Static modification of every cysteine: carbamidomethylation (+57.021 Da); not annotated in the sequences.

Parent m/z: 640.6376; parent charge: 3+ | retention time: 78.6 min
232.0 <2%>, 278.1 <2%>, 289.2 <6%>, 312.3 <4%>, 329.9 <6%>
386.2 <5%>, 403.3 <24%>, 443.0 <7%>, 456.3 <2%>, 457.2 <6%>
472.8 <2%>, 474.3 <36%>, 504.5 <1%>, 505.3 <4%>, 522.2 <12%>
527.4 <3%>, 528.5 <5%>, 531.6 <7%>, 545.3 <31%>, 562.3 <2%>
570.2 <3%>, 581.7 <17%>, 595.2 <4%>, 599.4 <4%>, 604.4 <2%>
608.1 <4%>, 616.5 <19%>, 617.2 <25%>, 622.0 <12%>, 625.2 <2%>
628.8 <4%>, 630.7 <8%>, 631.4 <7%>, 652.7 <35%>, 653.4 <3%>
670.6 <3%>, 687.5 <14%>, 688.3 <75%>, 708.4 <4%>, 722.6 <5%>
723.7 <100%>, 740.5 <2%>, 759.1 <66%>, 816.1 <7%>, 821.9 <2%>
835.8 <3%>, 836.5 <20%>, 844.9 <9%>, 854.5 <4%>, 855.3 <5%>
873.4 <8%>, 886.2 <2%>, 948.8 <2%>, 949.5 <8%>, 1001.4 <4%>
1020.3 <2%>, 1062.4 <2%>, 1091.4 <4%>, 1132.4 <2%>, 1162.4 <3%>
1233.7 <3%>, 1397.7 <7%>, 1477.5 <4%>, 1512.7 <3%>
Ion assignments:
723.7	b18 2+
688.3	b17 2+
759.1	b19 2+
474.3	y5
652.7	b16 2+
545.3	y6
617.2	b15 2+
403.3	y4
616.5	y7
581.7	b14 2+
687.5	y8
622.0	y22 3+
844.9	b21 2+
873.4	b22 2+
289.2	y3
457.2	y5-NH3
386.2	y4-NH3
708.4	y17 2+
599.4	y7-NH3
1091.4	b13
505.3	b6
527.4	y6-H2O
1233.7	b15
456.3	y5-H2O
278.1	b3
821.9	y20 2+
562.3	b7
Proposed peptide: GGYGGLGRGGDSGAAAAAANGGR
Certainty: 99%
PTMs: none | Calculated monoisotopic mass: 1918.8994 Da | Bonds covered: 14 of 22 | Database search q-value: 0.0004 | Protein match: Major ampullate spidroin 3B variant 3 (MaSp3B3, A0A8X6WIM3) | Measured neutral mass: 1918.891 Da | Order taken from the database: G2-Y3, G4-L6, R8-G13

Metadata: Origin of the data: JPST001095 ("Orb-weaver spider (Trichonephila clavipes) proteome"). organism=Trichonephila clavipes. Recorded for this sample: material: dragline silk. Enzymatic digestion was performed using trypsin. Spectra from LTQ Orbitrap. Fragment tolerance: 0.5 m/z.